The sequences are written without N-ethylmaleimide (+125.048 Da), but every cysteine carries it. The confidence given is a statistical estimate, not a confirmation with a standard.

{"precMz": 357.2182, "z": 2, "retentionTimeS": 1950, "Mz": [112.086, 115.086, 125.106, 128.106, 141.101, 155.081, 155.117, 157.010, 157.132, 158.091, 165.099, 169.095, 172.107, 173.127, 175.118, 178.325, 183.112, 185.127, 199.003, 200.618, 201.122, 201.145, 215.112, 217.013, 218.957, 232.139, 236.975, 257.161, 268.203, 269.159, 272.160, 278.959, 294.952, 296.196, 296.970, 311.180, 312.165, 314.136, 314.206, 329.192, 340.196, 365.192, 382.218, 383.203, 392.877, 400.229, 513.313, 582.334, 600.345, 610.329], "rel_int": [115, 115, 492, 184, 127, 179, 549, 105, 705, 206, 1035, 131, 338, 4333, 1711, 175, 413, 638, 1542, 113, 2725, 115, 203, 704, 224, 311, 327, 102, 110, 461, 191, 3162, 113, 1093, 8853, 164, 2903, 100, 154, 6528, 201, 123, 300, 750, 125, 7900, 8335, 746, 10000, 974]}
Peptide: LSIAPGR
Conf.: 0.99
Intensity explained: 72%; Cleavages seen: 6 of 6; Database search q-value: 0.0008; Observed mass: 712.422 Da; Order taken from the database: none
Peak labels: imm(R-NH3) at 112.086, int AP-CO at 141.101, int PG at 155.081, int IA-CO at 157.132, y1-NH3 at 158.091, int AP at 169.095, a2 at 173.127, y1 at 175.118, b2-H2O at 183.112, int IA at 185.127, y4++ at 200.618, b2 at 201.122, y2-NH3 at 215.112, y2 at 232.139, y5++ at 257.161, int SIA at 272.160, b3-H2O at 296.196, y3-H2O at 311.180, y3-NH3 at 312.165, b3 at 314.206, y3 at 329.192, y4-H2O at 382.218, y4-NH3 at 383.203, y4 at 400.229, y5 at 513.313, y6-H2O at 582.334, y6 at 600.345

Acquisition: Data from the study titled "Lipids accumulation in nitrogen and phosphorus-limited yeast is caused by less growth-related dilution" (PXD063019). The study's record names Yarrowia lipolytica and Rhodotorula toruloides. The sample: strain: IFO0880; material: cells; method: label-free data-dependent acquisition, Orbitrap Fusion Lumos. Protein cleavage by trypsin. Note that fragmentation was by HCD.